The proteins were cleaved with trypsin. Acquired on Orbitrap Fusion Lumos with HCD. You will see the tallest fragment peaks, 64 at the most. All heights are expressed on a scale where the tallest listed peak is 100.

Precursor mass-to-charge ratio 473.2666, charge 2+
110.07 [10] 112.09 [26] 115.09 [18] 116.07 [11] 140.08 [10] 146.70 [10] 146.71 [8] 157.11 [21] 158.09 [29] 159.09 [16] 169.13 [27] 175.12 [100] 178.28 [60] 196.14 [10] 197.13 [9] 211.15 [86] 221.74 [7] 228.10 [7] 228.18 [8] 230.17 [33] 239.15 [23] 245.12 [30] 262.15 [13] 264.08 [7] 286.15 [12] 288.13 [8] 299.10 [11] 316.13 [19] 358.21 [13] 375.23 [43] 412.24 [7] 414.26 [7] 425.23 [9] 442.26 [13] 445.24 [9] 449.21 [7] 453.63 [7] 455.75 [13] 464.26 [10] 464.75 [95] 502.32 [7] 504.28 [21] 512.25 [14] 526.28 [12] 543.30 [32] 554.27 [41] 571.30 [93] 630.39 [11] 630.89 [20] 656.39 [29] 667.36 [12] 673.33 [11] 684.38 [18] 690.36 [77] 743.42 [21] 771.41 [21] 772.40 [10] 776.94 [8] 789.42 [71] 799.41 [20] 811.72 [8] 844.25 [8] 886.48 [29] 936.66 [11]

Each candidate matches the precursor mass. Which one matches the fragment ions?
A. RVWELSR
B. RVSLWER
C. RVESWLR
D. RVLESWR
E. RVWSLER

Selected: A, RVWELSR. Matched ions (b and y): 11 for A, 4 for B, 4 for C, 4 for D and 6 for E.

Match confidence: very high, 99%
Annotated peaks:
112.09	imm(R-NH3)
157.11	y1-H2O
158.09	y1-NH3
159.09	imm(W)
175.12	y1
228.18	a2
239.15	b2-NH3
245.12	y2-NH3
262.15	y2
286.15	b4^2
288.13	int WE-CO
316.13	int WE
358.21	y3-NH3
375.23	y3
414.26	a3
425.23	b3-NH3
442.26	b3
464.26	precursor-H2O^2
464.75	precursor-NH3^2
504.28	y4
543.30	a4
554.27	b4-NH3
571.30	b4
656.39	a5
667.36	b5-NH3
673.33	y5-NH3
684.38	b5
690.36	y5
743.42	a6
771.41	b6
772.40	y6-NH3
789.42	y6